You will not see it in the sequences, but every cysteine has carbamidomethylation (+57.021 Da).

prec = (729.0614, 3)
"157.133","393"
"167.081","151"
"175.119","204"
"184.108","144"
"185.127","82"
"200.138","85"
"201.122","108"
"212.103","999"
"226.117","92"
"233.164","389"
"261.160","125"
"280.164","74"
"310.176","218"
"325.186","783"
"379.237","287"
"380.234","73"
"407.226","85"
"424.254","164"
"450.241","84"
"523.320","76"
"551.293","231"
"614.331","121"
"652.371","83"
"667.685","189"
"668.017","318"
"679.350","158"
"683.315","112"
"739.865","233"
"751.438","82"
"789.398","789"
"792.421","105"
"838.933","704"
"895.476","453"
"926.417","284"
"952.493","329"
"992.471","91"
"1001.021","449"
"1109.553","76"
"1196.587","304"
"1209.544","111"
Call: AIPNLVVIRPADGNETSGAYK
Conf.: near certain
Monoisotopic mass: 2184.1539 Da; Matched intensity: 69%; Backbone bonds with an ion: 10 of 20; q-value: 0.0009; Residues whose order the peaks leave open: A1-I2, P10-D12, G13-A19, Y20-K21
Fragment annotation: int(PN) = 212.10 | y15++ = 789.40 | int(IPN) = 325.19 | y16++ = 838.93 | y17++ = 895.48 | y19++ = 1001.02 | a2 = 157.13 | y18++ = 952.49 | y19+++ iso1 = 668.02 | y9 = 926.42 | y14++ = 739.87 | y2 = 310.18 | y19+++ = 667.69 | int(PNLV) = 424.25 | int(PN-CO) = 184.11 | y13++ = 683.32 | y12 = 1209.54 | b2 = 185.13 | int(PNLVV) = 523.32

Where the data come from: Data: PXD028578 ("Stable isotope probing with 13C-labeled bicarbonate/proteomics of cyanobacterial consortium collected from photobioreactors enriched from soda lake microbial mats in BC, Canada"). The sample originates from Phormidium sp. OSCR. Stable isotope probing with 13C-bicarbonate combined with metaproteomics was used to follow carbon transfer from the cyanobacterium Candidatus Phormidium alkaliphilum to heterotrophic members of an alkaliphilic soda-lake consortium. Cultures from a stirred photobioreactor received 2% 13C bicarbonate under a 16:8 h light:dark cycle. Samples were taken initially and at the end of each day and night over two days. The sample: material: cell pellet; treatment: 13C-bicarbonate (2% 13C); setting: stirred photobioreactor, 16:8 h light:dark. Cleaved with trypsin. Data were collected with HCD fragmentation on Q Exactive.